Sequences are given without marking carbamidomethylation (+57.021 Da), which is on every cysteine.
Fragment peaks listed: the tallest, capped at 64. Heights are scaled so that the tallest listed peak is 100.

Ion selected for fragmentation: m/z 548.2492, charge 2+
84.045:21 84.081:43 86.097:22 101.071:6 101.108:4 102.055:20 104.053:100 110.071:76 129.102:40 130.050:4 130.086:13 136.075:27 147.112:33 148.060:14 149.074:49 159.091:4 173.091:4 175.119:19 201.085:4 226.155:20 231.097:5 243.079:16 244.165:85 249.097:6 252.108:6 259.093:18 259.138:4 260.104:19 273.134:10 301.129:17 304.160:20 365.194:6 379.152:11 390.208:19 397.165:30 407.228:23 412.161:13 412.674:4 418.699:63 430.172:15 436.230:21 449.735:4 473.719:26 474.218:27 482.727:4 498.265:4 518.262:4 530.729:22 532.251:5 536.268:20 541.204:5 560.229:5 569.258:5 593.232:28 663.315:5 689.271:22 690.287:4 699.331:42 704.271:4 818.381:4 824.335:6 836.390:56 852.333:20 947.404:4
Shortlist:
- MQHYEYPK: high
Formula: C50H70N12O14S | Calculated mass: 1094.4855 Da | Precursor mass error: -1.5 ppm | Intensity explained: 77% | Backbone bonds with an ion: 7 of 7 | Order not fixed by the main ion series: none
Marked peaks: 147.112 [y1 +K], 244.165 [y2 +P], 407.228 [y3 +Y], 536.268 [y4 +E], 699.331 [y5 +Y], 836.390 [y6 +H], 418.699 [y6++], 482.727 [y7++ +Q], 260.104 [b2 +MQ], 397.165 [b3 +H], 560.229 [b4 +Y], 689.271 [b5 +E], 852.333 [b6 +Y], 129.102 [y1-H2O], 130.086 [y1-NH3], 226.155 [y2-H2O], 518.262 [y4-H2O], 818.381 [y6-H2O], 473.719 [y7-H2O++], 474.218 [y7-NH3++], 243.079 [b2-NH3], 379.152 [b3-H2O], 824.335 [a6], 273.134 [int(HY-CO)], 301.129 [int(HY)], 412.161 [int(HYE-H2O)], 430.172 [int(HYE)], 593.232 [int(HYEY)], 84.045 [E-H2O immonium], 84.081 [K-NH3 immonium], 101.071 [Q immonium], 101.108 [K immonium], 102.055 [E immonium], 104.053 [M immonium], 110.071 [H immonium], 136.075 [Y immonium]

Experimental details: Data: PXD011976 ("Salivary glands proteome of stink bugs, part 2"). The sample material stems from Nezara viridula. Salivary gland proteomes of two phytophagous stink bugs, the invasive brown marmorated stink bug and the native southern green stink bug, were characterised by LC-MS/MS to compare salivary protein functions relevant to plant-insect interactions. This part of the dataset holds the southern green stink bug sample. Sample details: material: salivary glands; sex and stage: mature female; extract: soluble protein extract, trypsin digest. Proteolytic enzyme: trypsin. The experiment used Q Exactive Plus as its mass spectrometer.